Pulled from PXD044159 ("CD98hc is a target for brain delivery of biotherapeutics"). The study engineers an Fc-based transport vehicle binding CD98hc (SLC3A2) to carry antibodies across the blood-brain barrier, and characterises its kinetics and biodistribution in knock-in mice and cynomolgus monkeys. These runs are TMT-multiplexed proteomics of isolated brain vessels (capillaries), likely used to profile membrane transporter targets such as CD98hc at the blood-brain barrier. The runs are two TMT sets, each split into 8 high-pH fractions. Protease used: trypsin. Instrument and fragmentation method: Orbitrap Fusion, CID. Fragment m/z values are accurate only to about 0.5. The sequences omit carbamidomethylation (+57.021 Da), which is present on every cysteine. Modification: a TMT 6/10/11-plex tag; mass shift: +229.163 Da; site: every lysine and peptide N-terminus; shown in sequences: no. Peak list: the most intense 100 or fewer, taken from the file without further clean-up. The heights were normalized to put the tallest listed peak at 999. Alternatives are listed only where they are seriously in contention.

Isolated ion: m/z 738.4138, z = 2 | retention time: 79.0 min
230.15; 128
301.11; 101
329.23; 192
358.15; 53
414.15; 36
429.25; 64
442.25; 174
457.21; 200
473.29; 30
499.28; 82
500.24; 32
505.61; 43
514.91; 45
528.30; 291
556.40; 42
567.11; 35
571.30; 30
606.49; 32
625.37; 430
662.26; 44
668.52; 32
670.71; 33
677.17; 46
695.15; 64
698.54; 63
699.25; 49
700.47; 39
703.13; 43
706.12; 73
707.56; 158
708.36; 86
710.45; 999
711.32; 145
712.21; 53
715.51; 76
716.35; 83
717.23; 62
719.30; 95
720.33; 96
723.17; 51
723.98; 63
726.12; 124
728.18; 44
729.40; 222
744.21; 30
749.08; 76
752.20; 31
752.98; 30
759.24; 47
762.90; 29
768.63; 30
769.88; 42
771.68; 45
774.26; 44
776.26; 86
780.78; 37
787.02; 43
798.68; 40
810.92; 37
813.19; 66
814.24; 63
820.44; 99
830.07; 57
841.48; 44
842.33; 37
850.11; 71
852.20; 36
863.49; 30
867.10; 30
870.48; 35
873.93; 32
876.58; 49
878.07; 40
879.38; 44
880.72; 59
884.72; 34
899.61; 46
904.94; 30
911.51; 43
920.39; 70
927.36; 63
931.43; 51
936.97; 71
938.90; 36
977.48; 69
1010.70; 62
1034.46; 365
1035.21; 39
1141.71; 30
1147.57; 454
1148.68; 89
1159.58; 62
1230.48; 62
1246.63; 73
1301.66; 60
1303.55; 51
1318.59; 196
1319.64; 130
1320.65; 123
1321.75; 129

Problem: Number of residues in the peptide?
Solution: Length: 14 residues.

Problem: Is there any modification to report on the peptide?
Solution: The answer is no.

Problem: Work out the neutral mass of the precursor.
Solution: Computed: 1474.813 Da. Method: (m/z − 1.00728) × 2.

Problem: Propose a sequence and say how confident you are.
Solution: VLGGGSGGITMAAR
Confidence in the match: 99%

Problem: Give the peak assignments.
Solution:
ion	m/z
a1	301.11
b1	329.23
b2	442.25
b3	499.28
b3 isotope	500.24
a4	528.30
b4	556.40
y6	662.26
y7	719.30
y8	776.26
y9	863.49
y10	920.39
y11	977.48
y12	1034.46
y13	1147.57
y13 isotope	1148.68
b11	1159.58
b13	1301.66

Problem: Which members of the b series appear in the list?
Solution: b1, b2, b3, b4, b11 and b13.

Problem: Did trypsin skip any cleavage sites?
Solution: There are none.

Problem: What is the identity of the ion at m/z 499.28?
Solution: m/z 499.28 represents b3, namely the first 3 residues (VLG), charge 1+.

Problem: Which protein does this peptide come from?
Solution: Sulfide:quinone oxidoreductase, mitochondrial (SQOR, Q9Y6N5), residues 48 to 61.